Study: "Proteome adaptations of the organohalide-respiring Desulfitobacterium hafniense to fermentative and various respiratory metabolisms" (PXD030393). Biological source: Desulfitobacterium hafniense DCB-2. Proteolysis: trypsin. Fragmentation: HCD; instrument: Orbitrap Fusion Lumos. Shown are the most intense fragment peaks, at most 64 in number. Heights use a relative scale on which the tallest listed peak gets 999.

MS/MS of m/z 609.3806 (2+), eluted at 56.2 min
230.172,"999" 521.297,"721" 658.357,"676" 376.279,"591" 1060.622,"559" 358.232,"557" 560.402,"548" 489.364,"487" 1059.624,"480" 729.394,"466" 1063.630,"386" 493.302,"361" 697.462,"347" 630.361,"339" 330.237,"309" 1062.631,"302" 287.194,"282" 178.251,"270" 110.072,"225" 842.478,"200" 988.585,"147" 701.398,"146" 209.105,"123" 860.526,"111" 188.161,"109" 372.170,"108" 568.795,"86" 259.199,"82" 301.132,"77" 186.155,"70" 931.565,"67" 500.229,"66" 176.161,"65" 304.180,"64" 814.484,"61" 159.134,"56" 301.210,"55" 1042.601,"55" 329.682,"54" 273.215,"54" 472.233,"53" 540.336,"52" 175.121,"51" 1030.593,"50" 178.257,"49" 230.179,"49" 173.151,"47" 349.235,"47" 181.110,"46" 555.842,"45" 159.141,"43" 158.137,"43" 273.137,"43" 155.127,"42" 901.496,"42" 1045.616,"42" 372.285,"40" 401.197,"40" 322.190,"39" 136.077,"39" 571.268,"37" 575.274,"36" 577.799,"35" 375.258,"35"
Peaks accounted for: y1 +K[TMT6plex] at 376.28; y2 +L at 489.36; y3 +A at 560.40; y4 +H at 697.46; y4(2+) at 349.24; y5 +Y at 860.53; y6 +A at 931.57; b1 +[TMT6plex]-G at 287.19; b2 +A at 358.23; b3 +Y at 521.30; b4 +H at 658.36; b4(2+) at 329.68; b5 +A at 729.39; b6 +L at 842.48; a1 at 259.20; a2 at 330.24; a3 at 493.30; a4 at 630.36; a5 at 701.40; a6 at 814.48; internal HA-CO at 181.11; internal HA at 209.11; internal YH-CO at 273.14; internal YH at 301.13; internal HAL at 322.19; internal AYH at 372.17; immonium H at 110.07; immonium Y at 136.08; cleaved tag at 230.17
Interpretation: [TMT6plex]-GAYHALK[TMT6plex] [confident, 99%]
Mods: a TMT 6/10/11-plex tag on the N-terminus and a TMT 6/10/11-plex tag on K7 | Explained intensity: 69% | Bond coverage: 6 of 6 | Protein match: Copper-exporting P-type ATPase (Dhaf_3727, B8FRI3) | Position in protein: 382-388 | Protein's organism: Desulfitobacterium hafniense | Residues the ladder does not order: none